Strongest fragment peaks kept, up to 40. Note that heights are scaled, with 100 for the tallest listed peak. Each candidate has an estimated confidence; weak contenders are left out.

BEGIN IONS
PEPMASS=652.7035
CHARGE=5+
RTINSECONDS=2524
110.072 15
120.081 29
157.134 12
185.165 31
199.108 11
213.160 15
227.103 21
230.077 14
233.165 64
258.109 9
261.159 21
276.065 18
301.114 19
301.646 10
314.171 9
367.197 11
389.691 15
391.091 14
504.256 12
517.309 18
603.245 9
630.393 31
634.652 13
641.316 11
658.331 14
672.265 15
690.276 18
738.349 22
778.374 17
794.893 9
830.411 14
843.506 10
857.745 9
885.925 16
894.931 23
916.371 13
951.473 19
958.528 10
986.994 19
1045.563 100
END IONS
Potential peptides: {"IVDC(+57.02)DSPEANDAALEALHFINAN(+0.98)HHHGYK": "75%", "IVDC(+57.02)DSPEANDAALEALHFIN(+0.98)ANHHHGYK": "20%"}
Localization is not certain.
Neutral mass: 3258.481 Da
Fragment assignments (top candidate): 110.072 = Imm-H, 120.081 = Imm-F, 185.165 = a2, 199.108 = PE-CO internal, 213.160 = b2, 227.103 = PE internal, 230.077 = ND internal, 233.165 = FI-CO internal, 258.109 = DAA internal, 261.159 = FI internal, 276.065 = DC(+57.02) internal, 301.114 = AND internal, 314.171 = ALE internal, 367.197 = y3, 389.691 = y6++, 391.091 = DC(+57.02)D internal, 504.256 = y4, 603.245 = b5, 634.652 = y16+++, 641.316 = y5, 658.331 = y17+++, 672.265 = b6-H2O, 690.276 = b6, 738.349 = y12++, 778.374 = y6, 794.893 = y13++, 830.411 = y14++, 885.925 = y15-H2O++, 894.931 = y15++, 916.371 = b8, 951.473 = y16++, 986.994 = y17++

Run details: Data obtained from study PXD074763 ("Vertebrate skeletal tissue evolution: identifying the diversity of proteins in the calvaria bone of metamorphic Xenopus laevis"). Species: Xenopus laevis. Recorded for this sample: material: calvaria bone (frontoparietal); time: stage NF60 (metamorphic tadpole). Digested with trypsin. Fragmentation by HCD; spectra measured on Q Exactive HF-X.